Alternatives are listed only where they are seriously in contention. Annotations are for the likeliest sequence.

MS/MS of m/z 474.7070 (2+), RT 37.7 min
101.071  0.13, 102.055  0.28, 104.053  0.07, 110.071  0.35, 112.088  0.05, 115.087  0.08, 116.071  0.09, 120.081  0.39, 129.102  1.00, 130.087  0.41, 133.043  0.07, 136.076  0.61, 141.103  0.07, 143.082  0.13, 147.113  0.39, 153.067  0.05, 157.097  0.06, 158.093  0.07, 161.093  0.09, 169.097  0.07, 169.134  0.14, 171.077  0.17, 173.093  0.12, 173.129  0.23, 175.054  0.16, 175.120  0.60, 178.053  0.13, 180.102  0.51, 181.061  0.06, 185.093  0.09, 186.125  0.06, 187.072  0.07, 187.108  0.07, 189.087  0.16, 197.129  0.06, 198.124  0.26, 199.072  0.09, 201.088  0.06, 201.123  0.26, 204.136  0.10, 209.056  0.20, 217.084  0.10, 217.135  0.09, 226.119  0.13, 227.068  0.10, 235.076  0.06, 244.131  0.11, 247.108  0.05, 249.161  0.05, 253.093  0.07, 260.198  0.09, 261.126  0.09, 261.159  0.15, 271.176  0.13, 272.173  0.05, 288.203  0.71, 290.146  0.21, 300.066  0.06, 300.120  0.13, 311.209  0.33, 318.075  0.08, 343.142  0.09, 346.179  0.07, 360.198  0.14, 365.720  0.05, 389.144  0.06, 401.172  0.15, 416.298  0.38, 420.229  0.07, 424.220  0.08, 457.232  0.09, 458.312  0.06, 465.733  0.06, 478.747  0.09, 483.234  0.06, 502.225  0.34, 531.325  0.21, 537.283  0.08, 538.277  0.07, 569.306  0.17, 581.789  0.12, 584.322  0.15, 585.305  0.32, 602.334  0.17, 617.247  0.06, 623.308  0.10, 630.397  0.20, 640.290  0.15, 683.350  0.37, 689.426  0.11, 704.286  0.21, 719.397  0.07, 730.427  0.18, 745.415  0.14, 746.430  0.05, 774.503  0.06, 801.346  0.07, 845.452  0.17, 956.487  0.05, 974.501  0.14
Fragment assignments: y1 +R at 175.120, y2 +D at 290.146, y4 +PD at 502.225, y5 +D at 617.247, y6 +S at 704.286, y7 +P at 801.346, y7^2+ at 401.172, y1-NH3 at 158.093, y5-H2O^2+ at 300.120, a2 at 217.135, imm R-NH3 at 112.088, imm F at 120.081
Possible peptides:
#1 FPSDPDDR	0.90
Formula: C40H57N11O16; Error: +1.0 ppm; Backbone bonds with an ion: 6 of 7; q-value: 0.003; Protein match: Staphylococcal nuclease domain-containing protein 1 (Tudor-SN, D9N4J4); Location: 782-789; Precursor neutral mass: 947.399 Da; Stretches of unproven order: P5-D6

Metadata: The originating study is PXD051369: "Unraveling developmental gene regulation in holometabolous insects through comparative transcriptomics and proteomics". The sample was obtained from Bombyx mori. Sample conditions: material: whole animal; time: egg, freshly laid (white); stage: egg. The peptides come from proteins digested with trypsin. Acquisition details: instrument Orbitrap Exploris 480, fragmentation HCD.